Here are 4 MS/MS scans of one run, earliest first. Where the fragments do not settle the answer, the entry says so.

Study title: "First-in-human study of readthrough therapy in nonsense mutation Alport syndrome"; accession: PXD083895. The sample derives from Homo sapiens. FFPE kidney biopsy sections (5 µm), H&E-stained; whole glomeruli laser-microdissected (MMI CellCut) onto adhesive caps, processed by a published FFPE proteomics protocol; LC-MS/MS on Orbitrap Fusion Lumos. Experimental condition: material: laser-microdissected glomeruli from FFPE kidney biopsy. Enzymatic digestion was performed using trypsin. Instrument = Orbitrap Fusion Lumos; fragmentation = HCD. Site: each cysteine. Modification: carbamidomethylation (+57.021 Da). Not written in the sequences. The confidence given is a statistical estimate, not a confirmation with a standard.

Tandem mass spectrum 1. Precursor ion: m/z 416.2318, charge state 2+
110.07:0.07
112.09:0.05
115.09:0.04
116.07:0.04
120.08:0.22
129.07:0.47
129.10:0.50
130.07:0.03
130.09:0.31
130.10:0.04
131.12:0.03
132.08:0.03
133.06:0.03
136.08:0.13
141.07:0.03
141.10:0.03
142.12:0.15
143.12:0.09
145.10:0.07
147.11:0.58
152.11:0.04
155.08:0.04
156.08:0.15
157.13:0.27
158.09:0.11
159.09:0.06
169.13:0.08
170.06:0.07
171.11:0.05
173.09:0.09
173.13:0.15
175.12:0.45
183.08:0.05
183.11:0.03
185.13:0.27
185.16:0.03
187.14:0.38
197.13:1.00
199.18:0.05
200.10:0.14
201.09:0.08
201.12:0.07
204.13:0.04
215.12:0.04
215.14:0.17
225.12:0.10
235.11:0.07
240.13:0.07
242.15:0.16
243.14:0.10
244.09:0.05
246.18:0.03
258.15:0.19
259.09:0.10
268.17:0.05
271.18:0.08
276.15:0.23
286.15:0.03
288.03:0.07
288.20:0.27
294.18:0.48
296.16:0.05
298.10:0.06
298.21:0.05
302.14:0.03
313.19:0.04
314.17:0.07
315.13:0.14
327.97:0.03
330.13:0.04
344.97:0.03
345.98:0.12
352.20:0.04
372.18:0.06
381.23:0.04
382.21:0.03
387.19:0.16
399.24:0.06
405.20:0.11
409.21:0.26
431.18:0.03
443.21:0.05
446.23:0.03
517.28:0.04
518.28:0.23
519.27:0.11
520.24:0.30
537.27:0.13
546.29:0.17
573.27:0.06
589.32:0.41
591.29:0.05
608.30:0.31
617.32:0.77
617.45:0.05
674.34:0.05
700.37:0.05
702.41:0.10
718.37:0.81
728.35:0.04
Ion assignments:
147.11	y1
589.32	y5
702.41	y6
243.14	b2
314.17	b3
443.21	b4
129.10	y1-H2O
130.09	y1-NH3
225.12	b2-H2O
296.16	b3-H2O
215.14	a2
Candidate sequences:
  ELAENKK: 45%
  ELEATLR: 10%
More than one sequence is compatible with the scan.

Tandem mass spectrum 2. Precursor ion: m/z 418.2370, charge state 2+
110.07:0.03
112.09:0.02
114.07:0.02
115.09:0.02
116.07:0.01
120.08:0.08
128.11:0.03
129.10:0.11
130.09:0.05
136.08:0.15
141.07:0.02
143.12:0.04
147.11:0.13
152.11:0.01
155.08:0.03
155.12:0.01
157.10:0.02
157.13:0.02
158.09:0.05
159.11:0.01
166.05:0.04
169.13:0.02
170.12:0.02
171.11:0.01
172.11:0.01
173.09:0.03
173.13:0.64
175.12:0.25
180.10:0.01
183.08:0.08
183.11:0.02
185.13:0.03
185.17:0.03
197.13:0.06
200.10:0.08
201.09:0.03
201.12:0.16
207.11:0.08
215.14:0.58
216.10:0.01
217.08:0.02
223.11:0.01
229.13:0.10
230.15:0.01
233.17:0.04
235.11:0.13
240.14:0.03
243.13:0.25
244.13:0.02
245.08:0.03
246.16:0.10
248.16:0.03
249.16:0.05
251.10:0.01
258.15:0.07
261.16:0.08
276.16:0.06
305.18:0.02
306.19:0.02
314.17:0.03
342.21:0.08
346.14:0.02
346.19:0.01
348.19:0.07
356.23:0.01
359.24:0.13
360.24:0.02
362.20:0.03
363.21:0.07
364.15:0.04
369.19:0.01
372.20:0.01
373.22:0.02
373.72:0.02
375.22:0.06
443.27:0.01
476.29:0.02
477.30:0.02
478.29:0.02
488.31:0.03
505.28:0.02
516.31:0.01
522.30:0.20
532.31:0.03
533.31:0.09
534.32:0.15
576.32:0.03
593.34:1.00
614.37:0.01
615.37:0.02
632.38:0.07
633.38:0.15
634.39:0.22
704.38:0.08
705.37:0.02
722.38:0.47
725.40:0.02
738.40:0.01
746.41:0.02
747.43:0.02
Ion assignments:
175.12	y1
246.16	y2
359.24	y3
522.30	y4
593.34	y5
722.38	y6
243.13	b2
314.17	b3
158.09	y1-NH3
229.13	y2-NH3
342.21	y3-NH3
505.28	y4-NH3
576.32	y5-NH3
704.38	y6-H2O
215.14	a2
157.13	internal-LA-CO
173.09	internal-EA-CO
183.08	internal-EA-H2O
185.13	internal-LA
201.09	internal-EA
207.11	internal-AY-CO
235.11	internal-AY
346.14	internal-EAY-H2O
348.19	internal-AYL
364.15	internal-EAY
112.09	imm R-NH3
136.08	imm Y
Candidate sequences:
  LEAYLAR: 99%
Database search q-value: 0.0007 | Residues whose order the peaks leave open: none

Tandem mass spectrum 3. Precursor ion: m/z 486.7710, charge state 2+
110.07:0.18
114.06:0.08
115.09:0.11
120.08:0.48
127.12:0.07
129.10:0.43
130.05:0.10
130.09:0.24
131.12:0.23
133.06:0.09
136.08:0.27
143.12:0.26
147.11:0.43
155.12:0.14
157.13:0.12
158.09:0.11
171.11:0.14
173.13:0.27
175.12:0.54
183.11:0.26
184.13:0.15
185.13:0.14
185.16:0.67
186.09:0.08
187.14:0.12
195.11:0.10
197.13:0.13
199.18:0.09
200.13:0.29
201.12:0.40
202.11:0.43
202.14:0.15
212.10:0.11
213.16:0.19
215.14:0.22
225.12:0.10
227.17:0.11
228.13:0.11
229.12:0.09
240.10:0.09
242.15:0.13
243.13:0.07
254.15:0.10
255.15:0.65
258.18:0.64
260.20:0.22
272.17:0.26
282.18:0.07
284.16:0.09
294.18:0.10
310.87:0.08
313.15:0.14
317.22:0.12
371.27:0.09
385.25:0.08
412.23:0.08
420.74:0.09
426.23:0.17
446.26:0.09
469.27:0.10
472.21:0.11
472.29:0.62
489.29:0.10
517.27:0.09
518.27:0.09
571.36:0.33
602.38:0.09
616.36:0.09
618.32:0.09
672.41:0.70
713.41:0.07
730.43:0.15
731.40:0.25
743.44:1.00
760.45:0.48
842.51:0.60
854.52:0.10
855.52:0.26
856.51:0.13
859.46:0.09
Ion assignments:
147.11	y1
260.20	y2
446.26	y4
616.36	y6
731.40	y7
859.46	y8
242.15	b2
129.10	y1-H2O
130.09	y1-NH3
225.12	b2-NH3
Candidate sequences:
  IQDGLGELK: 90%
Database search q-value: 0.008 | Residues whose order the peaks leave open: G4-L5, G6-E7

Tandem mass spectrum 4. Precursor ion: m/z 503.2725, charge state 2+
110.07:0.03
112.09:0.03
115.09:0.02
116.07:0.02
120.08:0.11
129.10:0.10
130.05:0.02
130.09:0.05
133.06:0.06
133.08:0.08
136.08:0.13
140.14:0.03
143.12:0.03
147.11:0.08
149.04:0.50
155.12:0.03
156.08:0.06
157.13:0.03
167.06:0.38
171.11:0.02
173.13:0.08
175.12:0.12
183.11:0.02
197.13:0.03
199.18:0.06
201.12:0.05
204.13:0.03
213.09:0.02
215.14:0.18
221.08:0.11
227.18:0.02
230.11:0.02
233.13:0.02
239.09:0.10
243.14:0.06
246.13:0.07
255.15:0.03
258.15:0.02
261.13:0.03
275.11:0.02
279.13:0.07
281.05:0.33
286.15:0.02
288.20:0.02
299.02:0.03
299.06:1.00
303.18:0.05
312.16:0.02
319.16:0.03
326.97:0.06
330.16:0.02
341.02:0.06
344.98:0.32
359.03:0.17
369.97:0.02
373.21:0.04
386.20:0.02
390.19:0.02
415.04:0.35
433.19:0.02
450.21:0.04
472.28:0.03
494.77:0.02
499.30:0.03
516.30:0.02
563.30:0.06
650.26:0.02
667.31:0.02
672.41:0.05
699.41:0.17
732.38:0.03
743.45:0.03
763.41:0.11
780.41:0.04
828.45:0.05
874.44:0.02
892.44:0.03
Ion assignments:
175.12	y1
303.18	y2
450.21	y3
563.30	y4
763.41	y6
892.44	y7
243.14	b2
330.16	b3
286.15	y2-NH3
433.19	y3-NH3
499.30	y4-CH4SO
699.41	y6-CH4SO
373.21	y6-H2O++
874.44	y7-H2O
312.16	b3-H2O
215.14	a2
112.09	imm R-NH3
Candidate sequences:
  LESLLM[+15.9949]QR: 90%
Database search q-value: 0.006 | Residues whose order the peaks leave open: none